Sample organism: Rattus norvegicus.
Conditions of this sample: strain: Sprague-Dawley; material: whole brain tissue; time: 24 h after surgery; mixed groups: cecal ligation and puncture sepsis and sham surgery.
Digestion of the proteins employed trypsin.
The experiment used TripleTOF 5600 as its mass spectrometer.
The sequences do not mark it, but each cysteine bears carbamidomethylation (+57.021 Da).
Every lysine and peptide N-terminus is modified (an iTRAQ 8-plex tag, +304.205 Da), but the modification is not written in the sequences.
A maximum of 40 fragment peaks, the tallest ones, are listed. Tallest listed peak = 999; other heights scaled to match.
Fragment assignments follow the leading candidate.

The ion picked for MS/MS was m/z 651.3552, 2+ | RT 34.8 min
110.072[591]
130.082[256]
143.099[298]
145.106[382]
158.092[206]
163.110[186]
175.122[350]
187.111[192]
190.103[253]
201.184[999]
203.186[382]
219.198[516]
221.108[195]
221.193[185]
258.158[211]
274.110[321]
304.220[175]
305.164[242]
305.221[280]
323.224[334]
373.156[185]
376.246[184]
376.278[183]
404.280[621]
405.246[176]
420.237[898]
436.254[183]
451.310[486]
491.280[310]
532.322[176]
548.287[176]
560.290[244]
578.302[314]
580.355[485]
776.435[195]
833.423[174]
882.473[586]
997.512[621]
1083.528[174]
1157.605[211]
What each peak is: y1-NH3 158.092, y1 175.122, y2-NH3 305.164, b1 420.237, b2 491.280, b3-H2O 560.290, b3 578.302, b5 776.435, y8 882.473
Possible identities:
#1 DASVVGFFR, near certain
Mods: only the fixed ones
Calculated mass: 1300.7082 Da
Error: -9.5 ppm
Share of listed intensity explained: 25%
Backbone bonds with an ion: 5 of 8
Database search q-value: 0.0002
Precursor neutral mass: 1300.696 Da
Order taken from the database: G6-F8